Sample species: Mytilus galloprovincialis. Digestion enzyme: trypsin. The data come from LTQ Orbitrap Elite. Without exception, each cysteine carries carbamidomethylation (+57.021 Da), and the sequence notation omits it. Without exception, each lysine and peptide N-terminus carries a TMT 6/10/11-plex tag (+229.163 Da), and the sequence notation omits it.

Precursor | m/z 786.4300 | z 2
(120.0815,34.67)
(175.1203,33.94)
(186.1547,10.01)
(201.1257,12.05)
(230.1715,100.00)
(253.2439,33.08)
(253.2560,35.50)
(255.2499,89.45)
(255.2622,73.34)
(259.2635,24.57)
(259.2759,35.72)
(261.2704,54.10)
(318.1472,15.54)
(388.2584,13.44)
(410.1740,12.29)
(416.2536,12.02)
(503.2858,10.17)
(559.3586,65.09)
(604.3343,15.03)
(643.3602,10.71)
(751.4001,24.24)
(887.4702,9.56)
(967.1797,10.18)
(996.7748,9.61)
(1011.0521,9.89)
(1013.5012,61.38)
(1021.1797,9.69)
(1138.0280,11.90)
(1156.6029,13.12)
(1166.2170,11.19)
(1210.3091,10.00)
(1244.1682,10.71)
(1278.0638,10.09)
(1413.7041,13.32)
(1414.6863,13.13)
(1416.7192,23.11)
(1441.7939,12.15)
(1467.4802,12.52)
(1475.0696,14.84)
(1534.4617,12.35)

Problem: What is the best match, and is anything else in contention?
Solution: WSTFFDLASLR (high)

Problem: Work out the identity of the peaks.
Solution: 120.0815 Imm-F; 175.1203 y1; 230.1715 cleaved tag; 388.2584 a1; 410.1740 int. FFD; 416.2536 b1; 503.2858 b2; 559.3586 y5; 604.3343 b3; 751.4001 b4; 1013.5012 b6; 1156.6029 y10

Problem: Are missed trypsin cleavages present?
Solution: Missed cleavages: none.

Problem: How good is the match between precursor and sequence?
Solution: Calc. m/z 786.4246, error +6.9 ppm.

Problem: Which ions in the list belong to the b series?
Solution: b1, b2, b3, b4 and b6.

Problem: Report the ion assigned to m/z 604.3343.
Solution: That's b3 at m/z 604.3343, in other words the first 3 residues (WST), charge 1+.